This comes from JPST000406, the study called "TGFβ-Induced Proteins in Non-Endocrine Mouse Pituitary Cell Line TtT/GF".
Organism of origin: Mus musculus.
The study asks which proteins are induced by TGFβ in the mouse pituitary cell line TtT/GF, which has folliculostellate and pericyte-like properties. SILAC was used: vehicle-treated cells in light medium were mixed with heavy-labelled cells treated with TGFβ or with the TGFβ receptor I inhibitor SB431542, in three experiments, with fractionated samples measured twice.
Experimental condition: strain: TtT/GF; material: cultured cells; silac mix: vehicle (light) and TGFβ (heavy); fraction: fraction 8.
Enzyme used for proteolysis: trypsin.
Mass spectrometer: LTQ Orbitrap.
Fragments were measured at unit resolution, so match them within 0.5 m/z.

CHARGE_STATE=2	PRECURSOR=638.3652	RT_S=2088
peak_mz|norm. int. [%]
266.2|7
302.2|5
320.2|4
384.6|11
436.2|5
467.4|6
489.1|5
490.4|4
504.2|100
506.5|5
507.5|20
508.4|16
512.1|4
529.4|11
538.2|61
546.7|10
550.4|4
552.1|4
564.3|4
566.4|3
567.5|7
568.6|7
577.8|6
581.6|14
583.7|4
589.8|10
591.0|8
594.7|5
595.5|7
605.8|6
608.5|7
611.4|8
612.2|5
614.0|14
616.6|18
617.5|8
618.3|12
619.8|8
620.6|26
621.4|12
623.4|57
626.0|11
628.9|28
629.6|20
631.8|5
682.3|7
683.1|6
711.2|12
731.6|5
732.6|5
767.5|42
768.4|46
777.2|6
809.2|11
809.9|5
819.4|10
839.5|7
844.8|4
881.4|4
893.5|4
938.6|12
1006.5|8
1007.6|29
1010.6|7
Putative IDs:
- LSHETVTIELK(+6) (confidence 99%)
Mass error: -1.5 ppm; Share of listed intensity explained: 22%; Bond coverage: 6 of 10; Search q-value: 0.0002; Measured neutral mass: 1274.716 Da; Residues the ladder does not order: L1-S2, T5-T7, L10-K11
Explained peaks: y2 = 266.2, b3-H2O = 320.2, b4 = 467.4, y4-H2O = 490.4, y9-H2O++ = 529.4, y9++ = 538.2, precursor-H2O++ = 629.6, b7 = 768.4, b8 = 881.4, y8 = 938.6, b9 = 1010.6